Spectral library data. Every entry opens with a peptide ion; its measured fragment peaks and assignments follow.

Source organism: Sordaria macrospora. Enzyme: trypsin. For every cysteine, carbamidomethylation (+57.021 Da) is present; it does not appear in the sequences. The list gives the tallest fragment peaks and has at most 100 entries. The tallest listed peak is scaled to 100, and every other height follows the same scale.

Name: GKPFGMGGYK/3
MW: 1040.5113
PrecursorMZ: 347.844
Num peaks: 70
74.061 2 y1++
78.202 1
78.929 2
78.970 2
78.980 2
84.045 3
84.081 41 immonium K-NH3
86.097 28
86.640 2
104.053 61 immonium M
110.072 8
113.071 9
115.050 2 int. GG
115.087 14
120.081 12 immonium F
126.412 3
126.428 2
126.449 2
129.102 78 y1-H2O
130.086 21 y1-NH3
136.062 10
136.076 47 immonium Y
141.103 6
147.113 34 y1
148.616 2
149.104 4
149.426 2
159.092 2
161.074 4 int. GM-CO
169.098 2 b2-NH3
184.105 3 y3++
186.124 9 b2
189.070 3 int. GM
193.097 3
198.946 3
199.179 2
212.612 2 y4++
217.134 31 int. PF-CO
225.134 2
243.146 4
245.128 17 int. PF
246.093 2 int. GMG
271.142 4
271.657 14
288.172 2
292.167 2 y2-H2O
293.933 2
294.906 61
302.150 26 int. PFG
310.175 22 y2
311.945 12
312.928 3
314.148 2
319.176 5
345.192 4
365.891 4
367.197 17 y3
390.215 3
413.218 3 b4-NH3
424.158 2
424.219 100 y4
430.242 5 b4
458.238 9
470.238 15 b5-NH3
487.268 18 b5
555.258 11 y5
612.280 17 y6
635.237 3
759.347 5 y7
861.761 3
Posterior probability: 99%

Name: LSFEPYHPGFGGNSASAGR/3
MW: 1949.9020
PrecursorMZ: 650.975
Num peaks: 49
155.118 2
173.129 10 a2
201.123 7 b2
207.113 6
233.128 2 int. PY-CO
235.113 4
249.123 6 int. FE-CO
261.125 1 int. PY
273.135 1 int. YH-CO
277.117 6 int. FE
301.129 2 int. YH
303.175 1 y3
329.124 2
330.181 6 b3-H2O
364.149 2 int. SFE
370.188 2
390.210 4 y4
398.182 15 int. PYH
461.249 3 y5
481.219 2
509.214 2
539.760 3
548.277 2 y6
599.284 2 y13-NH3++
608.287 2
646.297 2
674.292 2
694.810 1
719.338 2 y8
733.330 2
737.844 11 y15++
738.347 23
761.324 3
776.365 8 y9
793.371 3 y16-H2O++
793.866 8 y16-NH3++
802.863 3
875.889 1 y17++
876.400 8
919.406 4 y18++
919.919 11
923.429 4 y10
980.457 12 y11
1059.486 3 y12-H2O
1077.508 100 y12
1196.556 7 y13-H2O
1214.551 11 y13
1377.606 1 y14
1474.666 2 y15
Posterior probability: 99%

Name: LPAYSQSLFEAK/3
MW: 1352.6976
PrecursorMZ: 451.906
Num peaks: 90
101.069 9 immonium Q
102.055 2 immonium E
107.049 2
120.081 28 immonium F
126.441 1
126.459 2
126.473 1
129.066 3
129.102 17 y1-H2O
130.086 8 y1-NH3
136.075 9 immonium Y
141.102 9 int. PA-CO
147.113 19 y1
153.066 3
155.118 1
169.097 20 int. PA
173.128 12
183.149 7 a2
186.091 1
198.087 4 int. SQ-H2O
200.139 9 y2-H2O
201.087 1 int. EA
201.124 13 y2-NH3
207.112 7 int. AY-CO
211.144 6 b2
216.098 2 int. SQ
218.150 56 y2
229.119 1
233.164 5 int. LF-CO
235.107 2 int. AY
242.149 1
247.633 3 y4++
249.124 10 int. FE-CO
251.101 2 int. YS
252.642 1
261.160 3 int. LF
264.171 1 b3-H2O
266.150 2
277.118 24 int. FE
280.165 3
282.181 11 b3
296.050 1
301.837 5
303.168 2
304.130 1 int. AYS-H2O
308.640 1
322.141 1 int. AYS
329.181 26 y3-H2O
330.670 1
332.160 19 int. PAY
342.669 6
347.193 16 y3
348.155 8 int. FEA
351.197 9
365.182 5
381.172 1
390.202 5 int. LFE
401.184 10
402.530 1
417.249 12 a4
418.204 2
419.193 10 int. PAYS
436.218 7
445.243 19 b4
447.230 3
477.233 2 y4-NH3
486.272 2
494.260 100 y4
504.278 3 a5
514.266 13 b5-H2O
531.290 8
532.277 9 b5
547.249 3 int. PAYSQ
549.302 18
584.285 3
607.344 34 y5
634.290 2
642.324 2 b6-H2O
660.323 14
684.336 2
694.376 35 y6
697.372 3
701.356 2
712.328 6
719.364 2
729.356 16 b7-H2O
730.339 8 b7-NH3
747.363 9 b7
874.424 2
891.444 5
Posterior probability: 98%